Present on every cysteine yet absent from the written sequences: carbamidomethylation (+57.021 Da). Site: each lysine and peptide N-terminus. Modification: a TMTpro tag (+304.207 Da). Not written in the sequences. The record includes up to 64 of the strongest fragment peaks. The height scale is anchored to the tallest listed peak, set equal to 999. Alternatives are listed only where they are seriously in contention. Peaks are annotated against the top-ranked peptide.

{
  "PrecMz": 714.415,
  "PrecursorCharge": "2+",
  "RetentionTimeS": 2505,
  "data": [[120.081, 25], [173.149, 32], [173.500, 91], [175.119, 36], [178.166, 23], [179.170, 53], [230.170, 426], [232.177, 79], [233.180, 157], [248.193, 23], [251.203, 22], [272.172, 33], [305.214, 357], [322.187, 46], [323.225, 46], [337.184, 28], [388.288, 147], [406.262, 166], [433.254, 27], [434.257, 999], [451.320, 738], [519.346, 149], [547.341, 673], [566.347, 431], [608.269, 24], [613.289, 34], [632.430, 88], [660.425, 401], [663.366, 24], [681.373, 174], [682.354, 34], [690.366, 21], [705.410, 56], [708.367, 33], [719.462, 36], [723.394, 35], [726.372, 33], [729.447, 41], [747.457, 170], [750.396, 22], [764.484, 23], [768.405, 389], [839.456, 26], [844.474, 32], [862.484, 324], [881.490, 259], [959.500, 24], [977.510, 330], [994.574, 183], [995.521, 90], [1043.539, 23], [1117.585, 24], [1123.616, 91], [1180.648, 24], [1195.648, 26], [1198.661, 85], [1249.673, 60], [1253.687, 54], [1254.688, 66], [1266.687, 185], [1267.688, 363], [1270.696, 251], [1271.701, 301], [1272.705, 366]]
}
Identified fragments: b1 434.257 | y1 451.320 | b2 547.341 | y2 566.347 | b3 660.425 | y4 768.405 | tag ion 305.214 | b6 977.510 | b5 862.484 | y5 881.490 | y6 994.574 | y3 681.373 | b4 747.457 | a1 406.262 | a2 519.346 | a3 632.430 | prec-H2O(2+) 705.410 | b4-H2O 729.447 | a4 719.462 | b5-H2O 844.474 | b6-H2O 959.500 | y3-H2O 663.366 | y4-H2O 750.396
Putative peptide: EILSDDK
Confidence: 0.99
Other contenders: none in contention
PTMs: only the fixed ones | Calculated monoisotopic mass: 1426.8165 Da | Cleavages seen: 6 of 6 | Neutral mass: 1426.815 Da

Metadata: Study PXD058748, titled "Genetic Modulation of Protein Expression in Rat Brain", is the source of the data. The sample originates from Rattus norvegicus. Experimental condition: material: whole brain. Proteolysis: trypsin. Acquisition details: instrument Orbitrap Fusion, fragmentation HCD.